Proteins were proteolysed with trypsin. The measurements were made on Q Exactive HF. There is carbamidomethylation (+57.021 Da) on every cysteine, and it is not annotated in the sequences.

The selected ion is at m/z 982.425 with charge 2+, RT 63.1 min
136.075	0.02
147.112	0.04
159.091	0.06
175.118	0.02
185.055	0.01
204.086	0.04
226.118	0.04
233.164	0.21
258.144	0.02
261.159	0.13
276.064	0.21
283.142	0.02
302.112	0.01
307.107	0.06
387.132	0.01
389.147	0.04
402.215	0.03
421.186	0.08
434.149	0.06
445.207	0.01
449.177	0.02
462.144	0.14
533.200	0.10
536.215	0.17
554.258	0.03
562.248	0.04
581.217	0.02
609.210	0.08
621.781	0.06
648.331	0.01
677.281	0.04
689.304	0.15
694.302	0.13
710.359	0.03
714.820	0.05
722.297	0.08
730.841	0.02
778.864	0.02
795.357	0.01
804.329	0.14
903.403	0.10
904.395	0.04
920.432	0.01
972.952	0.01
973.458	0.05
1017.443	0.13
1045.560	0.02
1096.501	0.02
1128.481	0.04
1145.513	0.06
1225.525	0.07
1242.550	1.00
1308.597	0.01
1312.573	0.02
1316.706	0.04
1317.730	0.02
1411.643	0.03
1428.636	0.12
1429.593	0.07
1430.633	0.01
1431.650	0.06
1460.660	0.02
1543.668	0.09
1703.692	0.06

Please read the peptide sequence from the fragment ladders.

The neutral mass calculated from the precursor m/z 982.425 and charge 2+ is 1962.835 Da.

y ladder (C-terminus first), start = water + proton (19.018):
y2 307.107: +288.089 = a gap that could be C(+57.02) + Q
y4 533.200: +226.093 = a gap that could be E + P
y5 689.304: +156.104 = R
y6 804.329: +115.025 = D
y7 903.403: +99.074 = V
y8 1017.443: +114.040 = N
y9 1145.513: +128.070 = Q
y10 1242.550: +97.037 = P
y11 1428.636: +186.086 = W
y12 1543.668: +115.032 = D
y13 1703.692: +160.024 = C(+57.02)
The whole peptide (MH+) lies 260.15 above the last y ion, matching a gap that could be F + L/I

Stepping through the b ions from the N-terminus, beginning from a proton (1.007):
b2 261.159: +260.152 = a gap that could be F + L/I
b3 421.186: +160.027 = C(+57.02)
b4 536.215: +115.029 = D
b5 722.297: +186.082 = W
b? 1431.650: +709.353 = a gap, left open

These singly charged ions give only part of the sequence: (260.152 Da)CDWPQNVDR(226.093 Da)(288.089 Da).

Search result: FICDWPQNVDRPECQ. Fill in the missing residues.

260.152 Da is FI, whose residues add up to 260.152.
226.093 Da is PE, whose residues add up to 226.095.
288.089 Da is C[Carbamidomethyl]Q, whose residues add up to 288.089.
The whole peptide comes to 1962.835 Da, against 1962.835 measured.

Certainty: very high
Labelled peaks:
159.09,Imm-W
226.12,int. PQ
233.16,a2
261.16,b2
276.06,int. CD
302.11,int. DW
307.11,y2
387.13,int. PEC
389.15,int. ICD
421.19,b3
462.14,int. CDW
533.20,y4
536.22,b4
554.26,int. PQNVD
621.78,y10^2+
689.30,y5
694.30,a5
710.36,int. PQNVDR
714.82,y11^2+
722.30,b5
804.33,y6
903.40,y7
1017.44,y8
1128.48,y9-NH3
1145.51,y9
1225.53,y10-NH3
1242.55,y10
1428.64,y11
1431.65,b11
1543.67,y12
1703.69,y13